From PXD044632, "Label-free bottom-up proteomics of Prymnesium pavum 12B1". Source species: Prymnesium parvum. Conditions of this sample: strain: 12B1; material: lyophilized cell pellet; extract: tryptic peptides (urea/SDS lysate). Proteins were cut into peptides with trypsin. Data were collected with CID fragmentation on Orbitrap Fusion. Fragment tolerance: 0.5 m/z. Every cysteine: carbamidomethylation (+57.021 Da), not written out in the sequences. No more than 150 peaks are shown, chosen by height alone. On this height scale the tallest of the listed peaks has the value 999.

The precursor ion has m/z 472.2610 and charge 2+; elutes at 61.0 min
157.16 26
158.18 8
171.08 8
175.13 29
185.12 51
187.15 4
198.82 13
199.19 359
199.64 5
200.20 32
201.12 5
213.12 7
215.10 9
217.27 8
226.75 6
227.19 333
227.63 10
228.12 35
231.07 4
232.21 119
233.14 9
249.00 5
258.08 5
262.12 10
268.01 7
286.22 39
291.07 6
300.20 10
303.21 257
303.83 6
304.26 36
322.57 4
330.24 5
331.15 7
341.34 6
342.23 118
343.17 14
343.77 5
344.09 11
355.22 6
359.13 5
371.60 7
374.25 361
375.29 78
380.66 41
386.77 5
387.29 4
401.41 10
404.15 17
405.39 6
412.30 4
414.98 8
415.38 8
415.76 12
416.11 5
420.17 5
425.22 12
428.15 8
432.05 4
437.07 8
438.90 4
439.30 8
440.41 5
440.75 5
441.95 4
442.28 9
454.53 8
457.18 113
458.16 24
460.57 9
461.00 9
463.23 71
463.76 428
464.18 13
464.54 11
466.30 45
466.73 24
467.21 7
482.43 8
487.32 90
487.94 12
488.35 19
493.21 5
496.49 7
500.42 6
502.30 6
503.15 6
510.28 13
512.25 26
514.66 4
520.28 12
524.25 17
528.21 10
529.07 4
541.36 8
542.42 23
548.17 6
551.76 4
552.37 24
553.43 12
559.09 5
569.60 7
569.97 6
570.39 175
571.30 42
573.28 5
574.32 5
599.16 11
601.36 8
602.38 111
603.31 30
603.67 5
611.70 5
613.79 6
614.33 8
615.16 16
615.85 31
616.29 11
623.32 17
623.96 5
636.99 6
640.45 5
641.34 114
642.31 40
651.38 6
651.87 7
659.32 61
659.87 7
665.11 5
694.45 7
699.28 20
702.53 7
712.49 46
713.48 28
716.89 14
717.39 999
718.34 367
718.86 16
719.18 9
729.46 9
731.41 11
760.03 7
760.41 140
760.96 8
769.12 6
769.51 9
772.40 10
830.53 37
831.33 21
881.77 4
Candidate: LLDDLAAGR (confidence 0.99)
PTMs: none; Chemical formula: C40H70N12O14; Calculated monoisotopic mass: 942.5134 Da; Error: -6.4 ppm; Explained intensity: 75%; Backbone bonds with an ion: 8 of 8; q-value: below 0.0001; From protein: NADH dehydrogenase [ubiquinone] flavoprotein 2, mitochondrial (AB1Y20_020482, A0AB34JTT0); Residues: 232-240; Organism: Prymnesium parvum; Order not shown by the fragments: none
Peaks accounted for: 175.13 -> y1; 232.21 -> y2; 303.21 -> y3; 374.25 -> y4; 487.32 -> y5; 602.38 -> y6; 717.39 -> y7; 830.53 -> y8; 227.19 -> b2; 342.23 -> b3; 457.18 -> b4; 570.39 -> b5; 641.34 -> b6; 712.49 -> b7; 157.16 -> y1-H2O; 286.22 -> y3-NH3; 699.28 -> y7-H2O; 552.37 -> b5-H2O; 199.19 -> a2; 542.42 -> a5; 463.76 -> prec-H2O++; 375.29 -> y4 iso1; 458.16 -> b4 iso1; 553.43 -> b5-H2O iso1; 571.30 -> b5 iso1; 603.31 -> y6 iso1; 642.31 -> b6 iso1; 713.48 -> b7 iso1; 718.34 -> y7 iso1